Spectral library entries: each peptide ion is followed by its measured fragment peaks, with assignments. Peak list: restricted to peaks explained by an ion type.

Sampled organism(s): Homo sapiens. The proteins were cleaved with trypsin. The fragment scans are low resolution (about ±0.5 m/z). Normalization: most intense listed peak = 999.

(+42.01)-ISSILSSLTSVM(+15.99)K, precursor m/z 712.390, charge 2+
312.18 55 b3-H2O
393.21 72 y3
443.25 56 b4
480.21 206 y4
556.32 101 b5
581.37 123 y5
634.95 113 y12++
694.56 999 y6
703.62 371 precursor-H2O++
781.55 34 y7
825.41 47 b8-H2O
868.41 115 y8
926.45 53 b9-H2O
944.60 190 b9
945.63 63 b9 13C
981.48 168 y9
982.65 87 y9 13C
1112.70 30 b11-H2O
Match probability: 0.90